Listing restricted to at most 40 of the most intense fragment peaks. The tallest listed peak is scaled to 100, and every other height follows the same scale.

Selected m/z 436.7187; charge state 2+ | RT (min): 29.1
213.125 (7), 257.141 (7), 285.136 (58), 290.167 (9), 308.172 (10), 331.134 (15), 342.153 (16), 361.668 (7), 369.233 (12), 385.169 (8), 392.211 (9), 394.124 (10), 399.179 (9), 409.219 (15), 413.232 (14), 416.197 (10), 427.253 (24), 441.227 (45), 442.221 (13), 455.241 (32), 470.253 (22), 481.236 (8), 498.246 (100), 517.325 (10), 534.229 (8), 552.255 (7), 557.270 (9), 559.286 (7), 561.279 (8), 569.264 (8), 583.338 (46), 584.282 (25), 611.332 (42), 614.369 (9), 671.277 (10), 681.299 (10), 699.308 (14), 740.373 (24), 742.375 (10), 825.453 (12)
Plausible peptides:
1. GVFHGIEN, 95%
Formula: C39H57N11O12
Cleavages seen: 5 of 7
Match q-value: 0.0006
Observed mass: 871.423 Da
Termini: one end was not made by the enzyme
Peak assignments: 569.264: y_5; 285.136: y_5²⁺; 441.227: b_4; 498.246: b_5; 611.332: b_6; 740.373: b_7; 699.308: y_6-NH3; 413.232: a_4; 470.253: a_5; 583.338: a_6; 308.172: internal HGI; 455.241: internal FHGI

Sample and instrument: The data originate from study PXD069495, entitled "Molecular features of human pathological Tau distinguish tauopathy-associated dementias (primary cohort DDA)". This sample is of Homo sapiens origin. Sample conditions: material: cerebral cortex; clinical group: Alzheimer disease; extract: sarkosyl-insoluble fraction. Enzymatic digestion was performed using trypsin. MS instrument: timsTOF Pro.